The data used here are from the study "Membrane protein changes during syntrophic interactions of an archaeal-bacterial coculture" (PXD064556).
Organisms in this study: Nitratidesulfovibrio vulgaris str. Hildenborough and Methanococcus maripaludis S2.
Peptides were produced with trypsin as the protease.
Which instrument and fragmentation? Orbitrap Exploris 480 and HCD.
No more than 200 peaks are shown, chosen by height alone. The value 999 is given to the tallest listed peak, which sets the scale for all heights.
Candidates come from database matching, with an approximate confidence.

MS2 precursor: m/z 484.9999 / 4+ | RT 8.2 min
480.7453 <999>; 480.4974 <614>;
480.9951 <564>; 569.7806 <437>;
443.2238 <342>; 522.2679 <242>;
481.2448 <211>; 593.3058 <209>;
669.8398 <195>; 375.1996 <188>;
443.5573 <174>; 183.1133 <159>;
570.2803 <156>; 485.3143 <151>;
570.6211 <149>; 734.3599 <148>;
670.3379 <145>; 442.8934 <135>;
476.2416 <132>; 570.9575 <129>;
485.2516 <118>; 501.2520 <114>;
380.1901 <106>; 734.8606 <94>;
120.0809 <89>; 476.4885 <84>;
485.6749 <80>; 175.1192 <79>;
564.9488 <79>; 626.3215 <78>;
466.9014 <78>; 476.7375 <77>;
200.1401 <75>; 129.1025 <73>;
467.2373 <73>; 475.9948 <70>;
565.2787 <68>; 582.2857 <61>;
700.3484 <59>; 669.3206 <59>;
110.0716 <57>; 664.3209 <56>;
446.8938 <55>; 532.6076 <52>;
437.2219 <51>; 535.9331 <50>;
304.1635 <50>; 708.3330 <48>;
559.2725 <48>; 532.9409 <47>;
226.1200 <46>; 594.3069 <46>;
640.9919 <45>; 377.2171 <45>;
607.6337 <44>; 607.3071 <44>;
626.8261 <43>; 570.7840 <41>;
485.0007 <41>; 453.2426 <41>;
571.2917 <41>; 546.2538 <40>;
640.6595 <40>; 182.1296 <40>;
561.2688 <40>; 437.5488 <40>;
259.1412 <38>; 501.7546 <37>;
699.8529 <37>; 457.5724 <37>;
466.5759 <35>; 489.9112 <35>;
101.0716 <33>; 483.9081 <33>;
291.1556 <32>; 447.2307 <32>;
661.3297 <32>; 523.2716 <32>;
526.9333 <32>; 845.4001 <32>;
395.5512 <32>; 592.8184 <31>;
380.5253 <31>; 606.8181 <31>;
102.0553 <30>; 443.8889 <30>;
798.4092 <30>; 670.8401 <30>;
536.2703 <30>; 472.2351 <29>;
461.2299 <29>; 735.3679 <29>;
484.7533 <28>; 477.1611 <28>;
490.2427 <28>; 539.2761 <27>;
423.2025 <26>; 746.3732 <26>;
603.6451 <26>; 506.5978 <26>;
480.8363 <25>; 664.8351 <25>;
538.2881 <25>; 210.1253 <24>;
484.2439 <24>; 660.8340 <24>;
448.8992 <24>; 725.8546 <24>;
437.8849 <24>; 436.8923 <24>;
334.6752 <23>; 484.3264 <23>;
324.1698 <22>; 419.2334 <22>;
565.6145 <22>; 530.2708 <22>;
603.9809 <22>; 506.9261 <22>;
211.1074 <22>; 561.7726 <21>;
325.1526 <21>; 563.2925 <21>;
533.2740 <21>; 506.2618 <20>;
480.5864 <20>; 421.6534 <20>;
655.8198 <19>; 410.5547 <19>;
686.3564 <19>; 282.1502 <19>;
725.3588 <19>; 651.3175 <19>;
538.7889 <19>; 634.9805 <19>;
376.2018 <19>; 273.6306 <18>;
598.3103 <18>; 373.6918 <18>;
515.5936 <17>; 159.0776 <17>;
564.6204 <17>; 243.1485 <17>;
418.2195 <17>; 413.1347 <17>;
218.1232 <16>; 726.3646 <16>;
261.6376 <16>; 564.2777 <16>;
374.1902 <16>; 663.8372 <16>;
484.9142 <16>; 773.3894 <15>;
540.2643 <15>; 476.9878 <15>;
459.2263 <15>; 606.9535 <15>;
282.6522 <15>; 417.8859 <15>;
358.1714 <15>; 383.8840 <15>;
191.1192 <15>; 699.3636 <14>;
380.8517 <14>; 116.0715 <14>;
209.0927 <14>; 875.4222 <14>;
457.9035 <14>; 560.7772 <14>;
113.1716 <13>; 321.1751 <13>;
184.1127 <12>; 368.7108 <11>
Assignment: QVNKESIHRHDAFAER
Conf.: 0.99
Mods: none | Elemental formula: C82H129N29O26 | Cleavages seen: 14 of 15 | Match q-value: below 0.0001 | Taxon: Methanococcus maripaludis | Stretches of unproven order: V2-N3
Peak annotations:
y1 175.1192
y2 304.1635
y3 375.1996
y4 522.2679
y4^2 261.6376
y5 593.3058
y6 708.3330
y7 845.4001
y7^2 423.2025
y8^2 501.2520
y9^2 569.7806
y9^3 380.1901
y10^2 626.3215
y10^3 417.8859
y11^2 669.8398
y11^3 446.8938
y12^2 734.3599
y12^3 489.9112
y13^2 798.4092
y13^3 532.6076
y15^3 603.6451
b6 686.3564
b10^3 410.5547
b11^3 448.8992
y3-17 358.1714
y9-18^2 560.7772
y9-17^2 561.2688
y11-18^2 660.8340
y11-17^2 661.3297
y12-18^2 725.3588
y12-17^2 725.8546
b2-18 210.1253
b2-17 211.1074
b3-18 324.1698
b3-17 325.1526
b4-17 453.2426
b5-17 582.2857
b5-18^2 291.1556
b6-17 669.3206
b6-18^2 334.6752
b9-17^2 538.2881
b10-17^2 606.8181
b11-18^2 663.8372
b12-18^2 699.3636
b12-17^2 699.8529
b13-17^2 773.3894
a1 101.0716
a2 200.1401
precursor-18^4 480.4974
precursor-17^4 480.7453
precursor^4 485.0007
int(HRHD) 546.2538
imm E 102.0553
imm H 110.0716
imm F 120.0809
y3 isotope 376.2018
y9^3 isotope 380.5253
y10^3 isotope 418.2195
y11^3 isotope 447.2307
precursor-17^4 isotope 480.9951
precursor-17^4 2nd isotope 481.2448
y12^3 isotope 490.2427
y8^2 isotope 501.7546
y4 isotope 523.2716
y13^3 isotope 532.9409
y13^3 2nd isotope 533.2740
b9-17^2 isotope 538.7889
y9-17^2 isotope 561.7726
y9^2 isotope 570.2803
y9^2 2nd isotope 570.7840
y5 isotope 594.3069
y15^3 isotope 603.9809
y10^2 isotope 626.8261
y11^2 isotope 670.3379
y11^2 2nd isotope 670.8401
b12-17^2 isotope 700.3484
y12^2 isotope 734.8606
y12^2 2nd isotope 735.3679